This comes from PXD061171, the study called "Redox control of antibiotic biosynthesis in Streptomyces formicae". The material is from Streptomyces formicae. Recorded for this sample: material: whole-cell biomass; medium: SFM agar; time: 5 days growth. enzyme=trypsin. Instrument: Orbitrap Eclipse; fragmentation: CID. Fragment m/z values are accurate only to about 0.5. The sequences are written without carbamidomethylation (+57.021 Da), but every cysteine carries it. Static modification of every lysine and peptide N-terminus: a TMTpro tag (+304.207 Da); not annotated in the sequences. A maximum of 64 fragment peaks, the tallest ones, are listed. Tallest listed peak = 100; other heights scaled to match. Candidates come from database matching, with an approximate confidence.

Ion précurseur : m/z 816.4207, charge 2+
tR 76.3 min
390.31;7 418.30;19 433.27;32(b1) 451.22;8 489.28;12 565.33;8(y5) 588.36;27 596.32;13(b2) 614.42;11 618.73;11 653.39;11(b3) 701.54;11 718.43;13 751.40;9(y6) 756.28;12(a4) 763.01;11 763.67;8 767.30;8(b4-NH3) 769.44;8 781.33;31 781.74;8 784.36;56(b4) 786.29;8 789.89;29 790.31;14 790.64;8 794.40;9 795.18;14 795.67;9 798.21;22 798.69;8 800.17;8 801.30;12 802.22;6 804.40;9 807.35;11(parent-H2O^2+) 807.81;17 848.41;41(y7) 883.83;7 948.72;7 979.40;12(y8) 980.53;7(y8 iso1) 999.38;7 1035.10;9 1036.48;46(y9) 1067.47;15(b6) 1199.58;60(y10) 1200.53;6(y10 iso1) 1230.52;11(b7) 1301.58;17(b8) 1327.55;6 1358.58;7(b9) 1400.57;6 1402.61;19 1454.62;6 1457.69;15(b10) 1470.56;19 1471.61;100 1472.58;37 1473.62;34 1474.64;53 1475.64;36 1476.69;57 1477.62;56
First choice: QYGMPWYAGVR, 0.99
Elemental formula: C70[13C]7H111N17[15N]2O18S
Share of listed intensity explained: 33%
Backbone bonds with an ion: 10 of 10
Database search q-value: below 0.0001
From protein: Sugar ABC transporter, sugar-binding protein (KY5_1999c, A0A291Q6B2)
Taxon: Streptomyces formicae
Observed mass: 1630.827 Da